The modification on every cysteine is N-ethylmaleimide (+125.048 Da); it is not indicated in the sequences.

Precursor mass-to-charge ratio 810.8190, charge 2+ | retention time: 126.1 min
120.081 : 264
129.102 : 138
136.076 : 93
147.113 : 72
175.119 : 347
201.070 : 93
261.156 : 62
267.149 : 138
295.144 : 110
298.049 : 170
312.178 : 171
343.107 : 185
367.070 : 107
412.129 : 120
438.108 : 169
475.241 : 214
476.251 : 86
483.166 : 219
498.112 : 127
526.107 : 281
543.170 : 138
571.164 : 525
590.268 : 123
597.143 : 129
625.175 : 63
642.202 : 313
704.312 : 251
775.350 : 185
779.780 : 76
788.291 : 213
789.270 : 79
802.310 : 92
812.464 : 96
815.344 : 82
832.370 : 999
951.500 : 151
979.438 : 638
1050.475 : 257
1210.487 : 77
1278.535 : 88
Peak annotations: 175.119 -> y1 +R, 312.178 -> y2 +H, 475.241 -> y3 +Y, 590.268 -> y4 +D, 704.312 -> y5 +N, 775.350 -> y6 +A, 832.370 -> y7 +G, 979.438 -> y8 +F, 1050.475 -> y9 +A, 1278.535 -> y10 +C, 343.107 -> b2 +CN, 571.164 -> b3 +C, 642.202 -> b4 +A, 789.270 -> b5 +F, 815.344 -> y7-NH3, 625.175 -> b4-NH3, 201.070 -> a1, 543.170 -> a3, 802.310 -> parent-NH3++, 120.081 -> imm F, 136.076 -> imm Y
Candidate peptides:
1) CNCAFGANDYHR	99%
PTMs: only the fixed ones
Molecular formula: C68H93N21O22S2
Calculated monoisotopic mass: 1619.6245 Da
Error: -0.7 ppm
Explained intensity: 67%
Backbone bonds with an ion: 10 of 11
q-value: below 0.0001
Protein match: E3 ubiquitin-protein ligase Bre1 (Bre1, Q9VRP9)
Protein's organism: Drosophila melanogaster
Observed mass: 1619.623 Da
Stretches of unproven order: C1-N2

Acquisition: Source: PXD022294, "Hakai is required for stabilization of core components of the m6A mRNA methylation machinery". The sample under study is from Drosophila melanogaster. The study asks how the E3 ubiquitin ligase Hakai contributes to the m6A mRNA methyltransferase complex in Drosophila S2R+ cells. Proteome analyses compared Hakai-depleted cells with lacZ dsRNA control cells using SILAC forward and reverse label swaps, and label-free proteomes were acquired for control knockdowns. Experimental condition: strain: S2R+; material: cells; genotype: control knockdown (lacZ dsRNA). Digestion was done with trypsin. MS/MS on Q Exactive Plus, fragmentation by HCD.